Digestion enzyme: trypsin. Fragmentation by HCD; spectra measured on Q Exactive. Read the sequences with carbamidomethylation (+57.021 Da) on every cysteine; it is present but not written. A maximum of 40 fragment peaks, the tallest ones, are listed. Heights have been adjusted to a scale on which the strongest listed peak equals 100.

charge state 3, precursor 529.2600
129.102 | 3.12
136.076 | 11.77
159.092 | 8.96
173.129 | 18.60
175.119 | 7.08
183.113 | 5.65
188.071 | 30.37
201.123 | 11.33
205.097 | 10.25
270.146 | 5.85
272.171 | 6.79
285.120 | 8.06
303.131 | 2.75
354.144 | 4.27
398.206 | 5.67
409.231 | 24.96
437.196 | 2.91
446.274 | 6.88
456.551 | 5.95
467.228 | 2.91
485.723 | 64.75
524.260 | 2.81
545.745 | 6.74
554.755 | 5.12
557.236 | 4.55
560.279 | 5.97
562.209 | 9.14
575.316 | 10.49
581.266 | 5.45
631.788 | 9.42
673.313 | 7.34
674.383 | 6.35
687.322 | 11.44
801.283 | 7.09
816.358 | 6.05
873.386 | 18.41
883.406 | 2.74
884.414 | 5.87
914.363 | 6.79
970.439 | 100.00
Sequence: ISSASGLPGEYDHPR [99%]
Molecular formula: C68H104N20O24; Monoisotopic mass: 1584.7532 Da; Error: +3.1 ppm; Matched intensity: 63%; Cleavages seen: 9 of 14; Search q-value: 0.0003
Peak labels: 136.076 (immonium Y) | 173.129 (a2) | 175.119 (y1) | 183.113 (b2-H2O) | 201.123 (b2) | 270.146 (b3-H2O) | 272.171 (y2) | 303.131 (internal-SASG) | 409.231 (y3) | 437.196 (y7²⁺) | 485.723 (y8²⁺) | 524.260 (y4) | 687.322 (y5) | 816.358 (y6) | 873.386 (y7) | 970.439 (y8)